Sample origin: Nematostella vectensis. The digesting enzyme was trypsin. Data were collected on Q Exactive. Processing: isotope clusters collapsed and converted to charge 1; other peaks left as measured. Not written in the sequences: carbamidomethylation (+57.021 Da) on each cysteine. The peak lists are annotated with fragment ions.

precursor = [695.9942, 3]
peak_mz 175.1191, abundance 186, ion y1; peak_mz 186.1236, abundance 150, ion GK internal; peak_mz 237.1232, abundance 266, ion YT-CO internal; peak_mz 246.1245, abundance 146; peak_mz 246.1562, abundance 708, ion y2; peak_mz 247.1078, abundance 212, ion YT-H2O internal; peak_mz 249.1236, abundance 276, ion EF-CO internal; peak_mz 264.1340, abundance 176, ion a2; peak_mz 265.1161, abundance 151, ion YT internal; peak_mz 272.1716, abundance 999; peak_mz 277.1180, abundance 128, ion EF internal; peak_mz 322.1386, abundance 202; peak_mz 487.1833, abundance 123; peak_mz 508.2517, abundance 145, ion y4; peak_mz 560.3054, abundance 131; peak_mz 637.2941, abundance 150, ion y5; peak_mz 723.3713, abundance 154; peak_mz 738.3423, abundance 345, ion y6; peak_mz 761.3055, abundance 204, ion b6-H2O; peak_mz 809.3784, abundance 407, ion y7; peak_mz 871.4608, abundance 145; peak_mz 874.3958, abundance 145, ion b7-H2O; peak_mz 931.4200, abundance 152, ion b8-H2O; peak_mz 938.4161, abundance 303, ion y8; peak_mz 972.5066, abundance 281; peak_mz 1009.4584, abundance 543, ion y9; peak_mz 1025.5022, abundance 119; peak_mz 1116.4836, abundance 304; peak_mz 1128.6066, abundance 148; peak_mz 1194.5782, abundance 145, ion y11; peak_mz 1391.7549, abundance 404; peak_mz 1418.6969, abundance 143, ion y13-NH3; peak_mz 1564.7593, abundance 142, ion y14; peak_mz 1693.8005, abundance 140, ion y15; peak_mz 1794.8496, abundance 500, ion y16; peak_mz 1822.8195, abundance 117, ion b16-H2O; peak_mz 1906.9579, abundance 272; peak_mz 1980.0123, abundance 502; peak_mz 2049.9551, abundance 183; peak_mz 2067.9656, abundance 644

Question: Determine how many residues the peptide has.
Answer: 18 amino acid residues.

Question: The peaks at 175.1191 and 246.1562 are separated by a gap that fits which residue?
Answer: A gap of 71.0371 fits alanine (A), residue mass 71.0371.

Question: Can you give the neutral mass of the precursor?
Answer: 2084.961 Da, the result of (m/z minus 1.00728) times 3.

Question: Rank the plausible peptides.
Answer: QYTEEQLGKAEATEFDAR, 0.99

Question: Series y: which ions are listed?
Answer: y1, y2, y4, y5, y6, y7, y8, y9, y11, y14, y15 and y16.

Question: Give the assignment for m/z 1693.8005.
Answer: The signal at m/z 1693.8005 corresponds to y15, namely the last 15 residues (EEQLGKAEATEFDAR), charge 1+.